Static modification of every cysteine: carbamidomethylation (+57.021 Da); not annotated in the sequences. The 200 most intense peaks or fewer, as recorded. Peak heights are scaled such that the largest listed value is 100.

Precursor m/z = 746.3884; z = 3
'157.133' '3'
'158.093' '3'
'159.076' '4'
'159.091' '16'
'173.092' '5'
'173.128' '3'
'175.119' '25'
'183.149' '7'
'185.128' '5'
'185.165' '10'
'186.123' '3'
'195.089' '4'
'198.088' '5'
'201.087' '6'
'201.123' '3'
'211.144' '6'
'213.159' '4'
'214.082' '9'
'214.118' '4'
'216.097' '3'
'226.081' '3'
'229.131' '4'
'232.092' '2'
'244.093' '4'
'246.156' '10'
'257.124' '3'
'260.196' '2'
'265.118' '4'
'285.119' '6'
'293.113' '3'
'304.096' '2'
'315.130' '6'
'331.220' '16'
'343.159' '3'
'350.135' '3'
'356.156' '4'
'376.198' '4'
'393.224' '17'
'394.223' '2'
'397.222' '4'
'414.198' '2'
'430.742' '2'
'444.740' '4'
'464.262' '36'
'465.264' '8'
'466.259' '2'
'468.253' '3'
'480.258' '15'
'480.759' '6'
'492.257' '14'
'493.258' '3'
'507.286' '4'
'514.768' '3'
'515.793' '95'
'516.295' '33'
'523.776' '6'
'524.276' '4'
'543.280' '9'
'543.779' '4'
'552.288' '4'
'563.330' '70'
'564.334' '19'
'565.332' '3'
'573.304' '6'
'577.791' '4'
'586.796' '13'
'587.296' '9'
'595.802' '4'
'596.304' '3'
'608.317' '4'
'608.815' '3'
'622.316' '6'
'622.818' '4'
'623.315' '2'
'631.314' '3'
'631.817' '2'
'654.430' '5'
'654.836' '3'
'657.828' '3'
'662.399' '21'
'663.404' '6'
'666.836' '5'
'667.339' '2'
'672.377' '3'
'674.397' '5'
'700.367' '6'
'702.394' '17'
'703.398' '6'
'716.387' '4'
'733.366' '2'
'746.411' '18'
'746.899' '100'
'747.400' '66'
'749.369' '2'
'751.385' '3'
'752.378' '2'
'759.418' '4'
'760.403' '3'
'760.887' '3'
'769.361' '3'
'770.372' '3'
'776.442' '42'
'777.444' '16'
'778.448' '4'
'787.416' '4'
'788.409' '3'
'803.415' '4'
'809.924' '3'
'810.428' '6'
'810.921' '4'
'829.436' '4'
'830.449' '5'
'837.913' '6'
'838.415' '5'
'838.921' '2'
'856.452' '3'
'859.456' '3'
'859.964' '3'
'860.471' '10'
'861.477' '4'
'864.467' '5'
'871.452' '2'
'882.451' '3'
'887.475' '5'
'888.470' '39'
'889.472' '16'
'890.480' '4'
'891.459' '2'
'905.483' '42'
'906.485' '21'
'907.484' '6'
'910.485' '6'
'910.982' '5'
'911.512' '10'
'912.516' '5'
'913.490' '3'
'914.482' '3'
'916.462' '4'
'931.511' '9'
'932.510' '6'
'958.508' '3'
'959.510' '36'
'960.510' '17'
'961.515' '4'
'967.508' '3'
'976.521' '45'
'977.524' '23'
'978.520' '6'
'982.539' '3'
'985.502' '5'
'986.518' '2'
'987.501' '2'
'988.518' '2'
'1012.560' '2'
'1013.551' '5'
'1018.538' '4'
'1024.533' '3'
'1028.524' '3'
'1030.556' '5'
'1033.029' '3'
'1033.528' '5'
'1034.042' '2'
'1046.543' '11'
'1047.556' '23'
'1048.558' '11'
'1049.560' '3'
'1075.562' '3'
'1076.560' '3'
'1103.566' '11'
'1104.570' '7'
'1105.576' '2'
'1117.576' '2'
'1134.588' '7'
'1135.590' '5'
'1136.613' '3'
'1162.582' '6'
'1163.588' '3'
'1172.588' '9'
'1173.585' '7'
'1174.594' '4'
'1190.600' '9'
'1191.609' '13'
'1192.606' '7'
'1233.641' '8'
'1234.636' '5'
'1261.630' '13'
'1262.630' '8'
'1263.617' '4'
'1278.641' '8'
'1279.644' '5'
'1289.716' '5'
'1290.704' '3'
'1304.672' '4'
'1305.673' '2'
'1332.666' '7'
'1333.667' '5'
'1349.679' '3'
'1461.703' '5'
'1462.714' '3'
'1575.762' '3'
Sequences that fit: {"ATYRPLWASGSAAENVVAFAR": 0.99}
Modifications: none | Calculated monoisotopic mass: 2236.1389 Da | Mass error: +2.0 ppm | Cleavages seen: 17 of 20 | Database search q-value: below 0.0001 | Neutral mass: 2236.143 Da | Order not shown by the fragments: A1-T2, Y3-R4, P5-L6
Annotation: y1-NH3 (158.093), int(AS) (159.076), imm W (159.091), b2 (173.092), y1 (175.119), int(PL-CO) (183.149), int(NV-CO) (186.123), int(ASG-H2O) (198.088), int(AE) (201.087), int(PL) (211.144), int(SGS-H2O) (214.082), int(NV) (214.118), int(ASG) (216.097), int(EN-H2O) (226.081), y2-NH3 (229.131), int(SGS) (232.092), int(EN) (244.093), y2 (246.156), int(TY) (265.118), int(AEN) (315.130), int(ENV) (343.159), y3-NH3 (376.198), y3 (393.224), int(PLW) (397.222), int(AENV) (414.198), b7(2+) (444.740), y4 (464.262), y4 M+1 (465.264), b8(2+) (480.258), b8(2+) M+1 (480.759), b4 (492.257), b4 M+1 (493.258), b9-H2O(2+) (514.768), b9(2+) (523.776), b9(2+) M+1 (524.276), b10-H2O(2+) (543.280), b10-H2O(2+) M+1 (543.779), b10(2+) (552.288), y5 (563.330), y5 M+1 (564.334), y5 M+2 (565.332), b11-H2O(2+) (586.796), b11-H2O(2+) M+1 (587.296), b11(2+) (595.802), b11(2+) M+1 (596.304), b12-H2O(2+) (622.316), b12-H2O(2+) M+1 (622.818), b12-H2O(2+) M+2 (623.315), b12(2+) (631.314), b12(2+) M+1 (631.817), b13-H2O(2+) (657.828), y6 (662.399), y6 M+1 (663.404), b13(2+) (666.836), b13(2+) M+1 (667.339), a6 (674.397), b6 (702.394), b6 M+1 (703.398), y7-NH3 (759.418), y7 (776.442), y7 M+1 (777.444), y7 M+2 (778.448), b16(2+) (837.913), b16(2+) M+1 (838.415), b16(2+) M+2 (838.921), b7-NH3 (871.452), y8-H2O (887.475), b7 (888.470), b7 M+1 (889.472), b7 M+2 (890.480), y8 (905.483), y8 M+1 (906.485), y8 M+2 (907.484), a8 (931.511), a8 M+1 (932.510), y9-H2O (958.508), b8 (959.510), b8 M+1 (960.510), b8 M+2 (961.515), y9 (976.521), y9 M+1 (977.524), y9 M+2 (978.520), b19-H2O(2+) (987.501), b9-H2O (1028.524), y19(2+) (1033.029), y19(2+) M+1 (1033.528), b9 (1046.543), y10 (1047.556), y10 M+1 (1048.558), y10 M+2 (1049.560), a10 (1075.562), a10 M+1 (1076.560), b10 (1103.566), b10 M+1 (1104.570), b10 M+2 (1105.576), y11 (1134.588), y11 M+1 (1135.590), b11-H2O (1172.588), b11-H2O M+1 (1173.585), b11-H2O M+2 (1174.594), b11 (1190.600), y12 (1191.609), y12 M+1 (1192.606), a12 (1233.641), a12 M+1 (1234.636), b12 (1261.630), b12 M+1 (1262.630), y13 (1278.641), y13 M+1 (1279.644), a13 (1304.672), a13 M+1 (1305.673), b13 (1332.666), b13 M+1 (1333.667), y14 (1349.679), b14 (1461.703), b14 M+1 (1462.714), b15 (1575.762)

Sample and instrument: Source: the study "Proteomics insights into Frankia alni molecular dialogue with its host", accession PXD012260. The sample was obtained from Frankia alni ACN14a. Enzyme used for proteolysis: trypsin. The instrument in this experiment was Q Exactive.